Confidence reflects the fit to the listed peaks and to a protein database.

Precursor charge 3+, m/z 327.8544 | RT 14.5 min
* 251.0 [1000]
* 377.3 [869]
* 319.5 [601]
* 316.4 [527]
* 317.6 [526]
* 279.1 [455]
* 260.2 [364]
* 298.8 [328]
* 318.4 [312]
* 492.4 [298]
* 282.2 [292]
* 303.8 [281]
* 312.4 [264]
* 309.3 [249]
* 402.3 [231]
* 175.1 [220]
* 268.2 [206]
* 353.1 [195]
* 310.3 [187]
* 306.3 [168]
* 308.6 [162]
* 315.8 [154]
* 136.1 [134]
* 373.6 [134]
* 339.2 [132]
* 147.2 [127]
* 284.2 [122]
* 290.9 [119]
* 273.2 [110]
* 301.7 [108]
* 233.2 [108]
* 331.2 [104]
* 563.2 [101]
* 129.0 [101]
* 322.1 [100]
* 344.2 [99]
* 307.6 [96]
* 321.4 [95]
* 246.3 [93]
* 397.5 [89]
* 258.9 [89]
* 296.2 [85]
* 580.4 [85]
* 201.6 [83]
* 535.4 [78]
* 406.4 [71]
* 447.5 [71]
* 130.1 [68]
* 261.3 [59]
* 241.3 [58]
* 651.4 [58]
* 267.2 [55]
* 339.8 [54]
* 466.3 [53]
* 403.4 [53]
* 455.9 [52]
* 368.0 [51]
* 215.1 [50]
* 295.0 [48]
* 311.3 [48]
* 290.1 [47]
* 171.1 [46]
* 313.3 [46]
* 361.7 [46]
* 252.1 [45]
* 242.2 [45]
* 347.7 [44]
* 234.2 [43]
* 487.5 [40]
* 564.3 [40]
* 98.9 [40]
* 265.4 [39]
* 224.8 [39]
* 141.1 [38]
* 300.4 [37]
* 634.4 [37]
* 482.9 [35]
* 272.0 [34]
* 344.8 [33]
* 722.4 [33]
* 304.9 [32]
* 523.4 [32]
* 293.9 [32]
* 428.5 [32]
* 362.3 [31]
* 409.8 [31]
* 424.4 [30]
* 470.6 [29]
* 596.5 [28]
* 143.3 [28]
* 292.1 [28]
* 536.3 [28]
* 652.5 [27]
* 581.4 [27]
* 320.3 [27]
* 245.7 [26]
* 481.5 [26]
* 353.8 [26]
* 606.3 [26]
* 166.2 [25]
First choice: AVHGTNAALK
Assignment confidence: almost certain
Modifications: none | Cleavages seen: 7 of 9 | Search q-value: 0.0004 | Species: Bacteroides thetaiotaomicron | Order not shown by the fragments: A1-V2, H3-G4
Fragment assignments:
y1 147.2
b2 171.1
y5^2 258.9
y2 260.2
b6^2 290.9
y6^2 309.3
prec-H2O^3 322.1
y3 331.2
y4 402.3
y4 M+1 403.4
b5 466.3
b6 580.4
b6 M+1 581.4
b7 651.4
b7 M+1 652.5
b8 722.4

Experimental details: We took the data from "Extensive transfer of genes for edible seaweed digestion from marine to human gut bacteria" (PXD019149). The sample analysed here came from Bacteroides thetaiotaomicron. Bacteroides thetaiotaomicron strain 3731 was grown on seaweed-derived carrageenan or galactose as the sole carbon source, in triplicate. Soluble, secreted and membrane proteomes were enriched and analysed by LC-MS/MS to find proteins used in seaweed polysaccharide degradation. The sample: strain: 3731. The sample was digested using trypsin. MS2 spectra: CID, acquired on LTQ Orbitrap Classic. Expect fragment mass errors of up to 0.5 m/z.